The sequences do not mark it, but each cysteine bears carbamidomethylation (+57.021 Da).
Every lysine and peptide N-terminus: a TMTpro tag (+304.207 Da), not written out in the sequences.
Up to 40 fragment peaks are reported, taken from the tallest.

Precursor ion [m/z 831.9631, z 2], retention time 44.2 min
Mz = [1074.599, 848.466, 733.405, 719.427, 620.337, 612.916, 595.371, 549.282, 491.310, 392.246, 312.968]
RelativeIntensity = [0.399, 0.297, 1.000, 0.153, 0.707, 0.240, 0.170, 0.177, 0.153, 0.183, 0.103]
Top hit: SVEVEGYGSK
Match probability: 99%
PTMs: only the fixed ones; Chemical formula: C61[13C]14H121N13[15N]4O24; Calculated monoisotopic mass: 1661.9121 Da; Precursor mass error: -0.3 ppm; Matched intensity: 27%; Order taken from the database: E3-V4, G6-Y7, G8-K10
Peak labels: y3 595.371 | b1 392.246 | b2 491.310 | b4 719.427 | b5 848.466

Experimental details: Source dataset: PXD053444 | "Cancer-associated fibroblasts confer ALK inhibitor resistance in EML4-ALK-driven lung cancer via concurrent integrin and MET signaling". The sample originates from Homo sapiens. The study asks how cancer-associated fibroblasts make EML4-ALK-driven non-small cell lung cancer cells resistant to ALK kinase inhibitors. Cell-type-specific labelling with amino acid precursors (CTAP) was combined with TMTpro 16-plex expression proteomics to compare cancer cells in monoculture and in coculture with fibroblasts, treated with vehicle (DMSO) or an ALK inhibitor, with 4 replicates each. All runs here are high-pH fractions of one multiplexed pool. Sample conditions: run type: fraction series; extract: whole proteome (no phospho-enrichment); tmt channels: vehicle (DMSO) or ALK inhibitor (AL1), monoculture or coculture with fibroblasts, 4 replicates each; fraction: 11. Proteins were subjected to digestion with trypsin. MS/MS acquired on Q Exactive.